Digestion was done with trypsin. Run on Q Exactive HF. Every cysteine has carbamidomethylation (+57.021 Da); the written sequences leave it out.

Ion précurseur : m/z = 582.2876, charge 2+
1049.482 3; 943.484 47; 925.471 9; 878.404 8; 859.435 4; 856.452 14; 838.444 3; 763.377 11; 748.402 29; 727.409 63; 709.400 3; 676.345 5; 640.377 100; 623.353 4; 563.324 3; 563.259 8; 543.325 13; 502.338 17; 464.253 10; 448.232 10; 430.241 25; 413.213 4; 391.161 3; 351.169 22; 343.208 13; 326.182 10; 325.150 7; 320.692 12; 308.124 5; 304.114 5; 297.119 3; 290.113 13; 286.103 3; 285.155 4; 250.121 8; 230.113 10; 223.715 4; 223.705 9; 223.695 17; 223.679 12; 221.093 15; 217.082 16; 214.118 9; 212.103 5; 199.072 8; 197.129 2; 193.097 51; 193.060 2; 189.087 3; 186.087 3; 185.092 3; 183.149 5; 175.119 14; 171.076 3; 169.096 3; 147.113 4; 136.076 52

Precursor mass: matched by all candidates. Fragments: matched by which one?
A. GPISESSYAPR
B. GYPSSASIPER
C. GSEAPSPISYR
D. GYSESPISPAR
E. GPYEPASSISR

Answer: D (GYSESPISPAR). b and y ions matched in the spectrum: 2 for A, 4 for B, 1 for C, 11 for D and 1 for E.

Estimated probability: 99%
Identified fragments:
640.377 → y6
727.409 → y7
136.076 → imm. Y
193.097 → a2
943.484 → y9
430.241 → y4
217.082 → int SE
221.093 → b2
856.452 → y8
175.119 → y1
343.208 → y3
290.113 → b3-H2O
543.325 → y5
320.692 → y6++
326.182 → y3-NH3
925.471 → y9-H2O
199.072 → int SE-H2O
304.114 → int SES
308.124 → b3
413.213 → y4-NH3
623.353 → y6-NH3
189.087 → int SE-CO
286.103 → int SES-H2O
709.400 → y7-H2O
838.444 → y8-H2O
185.092 → int SP
169.096 → int PA
Another precursor seems to contribute: NGNDSLDICR, 2+, precursor 582.26. Ions: y3 448.232, y4 563.259, y5 676.345, y6 763.377, y7 878.404